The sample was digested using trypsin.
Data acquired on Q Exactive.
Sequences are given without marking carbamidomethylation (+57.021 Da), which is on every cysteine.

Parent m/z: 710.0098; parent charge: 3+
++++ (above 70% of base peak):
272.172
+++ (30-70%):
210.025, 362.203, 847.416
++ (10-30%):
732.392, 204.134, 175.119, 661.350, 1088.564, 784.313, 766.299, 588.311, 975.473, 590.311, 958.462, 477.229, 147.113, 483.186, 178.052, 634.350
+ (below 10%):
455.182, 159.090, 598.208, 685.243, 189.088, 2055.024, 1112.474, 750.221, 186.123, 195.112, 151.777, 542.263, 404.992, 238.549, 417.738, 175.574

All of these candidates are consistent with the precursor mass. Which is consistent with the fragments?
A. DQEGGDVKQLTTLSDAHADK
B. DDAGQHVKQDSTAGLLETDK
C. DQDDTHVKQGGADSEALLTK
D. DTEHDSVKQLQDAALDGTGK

DTEHDSVKQLQDAALDGTGK, choice D. Matches among the b and y ions: 1 for A, 1 for B, 1 for C and 14 for D.

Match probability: 99%
Peaks accounted for: y(1) = 147.113, y(2)-H2O = 186.123, a(2) = 189.088, y(2) = 204.134, y(4) = 362.203, y(5) = 477.229, b(4) = 483.186, y(6) = 590.311, b(5) = 598.208, y(7) = 661.350, b(6) = 685.243, y(8) = 732.392, b(7)-H2O = 766.299, b(7) = 784.313, y(9) = 847.416, y(10)-NH3 = 958.462, y(10) = 975.473, y(11) = 1088.564